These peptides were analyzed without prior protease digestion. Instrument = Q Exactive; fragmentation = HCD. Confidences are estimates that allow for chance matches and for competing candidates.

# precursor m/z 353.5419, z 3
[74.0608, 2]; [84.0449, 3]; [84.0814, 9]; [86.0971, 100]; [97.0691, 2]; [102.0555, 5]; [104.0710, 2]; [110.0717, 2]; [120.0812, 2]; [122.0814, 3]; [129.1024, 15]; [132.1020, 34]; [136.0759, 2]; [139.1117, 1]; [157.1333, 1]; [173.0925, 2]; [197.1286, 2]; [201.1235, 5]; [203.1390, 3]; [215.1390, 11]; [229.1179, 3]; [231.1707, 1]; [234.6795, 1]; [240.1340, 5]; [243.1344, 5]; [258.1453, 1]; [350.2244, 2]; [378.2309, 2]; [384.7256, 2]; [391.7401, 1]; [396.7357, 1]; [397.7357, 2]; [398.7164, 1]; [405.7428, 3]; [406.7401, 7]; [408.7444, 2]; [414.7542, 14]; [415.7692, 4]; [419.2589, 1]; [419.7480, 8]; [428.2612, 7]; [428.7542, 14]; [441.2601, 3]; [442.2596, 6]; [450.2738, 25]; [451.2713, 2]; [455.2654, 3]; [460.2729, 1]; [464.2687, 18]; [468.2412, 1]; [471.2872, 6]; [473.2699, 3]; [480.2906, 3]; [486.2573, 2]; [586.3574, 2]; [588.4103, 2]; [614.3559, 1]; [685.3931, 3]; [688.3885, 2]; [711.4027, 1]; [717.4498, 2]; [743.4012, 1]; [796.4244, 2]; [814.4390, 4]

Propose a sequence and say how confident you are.
1. IEKDLKEAL [0.99]

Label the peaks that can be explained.
86.0971,L/I immonium
132.1020,y1
215.1390,a2
84.0814,K-NH3 immonium
201.1235,int. DL-CO
243.1344,b2
102.0555,E immonium
240.1340,int. EK-H2O
473.2699,y8++
203.1390,y2
84.0449,E-H2O immonium
229.1179,int. DL
688.3885,y6
486.2573,b4
408.7444,y7++
258.1453,int. EK
468.2412,b4-H2O
460.2729,y4

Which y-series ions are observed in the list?
y1, y2, y4, y6, y7 and y8.

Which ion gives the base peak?
For m/z 86.0971, the assignment is L/I immonium: the immonium ion of leucine or isoleucine.

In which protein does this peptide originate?
Ferry endosomal RAB5 effector complex subunit 3 (FERRY3, Q9NQ89), residues 57 to 65.

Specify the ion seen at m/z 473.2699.
Identity of m/z 473.2699: y8++ - the last 8 residues (EKDLKEAL), charge 2+.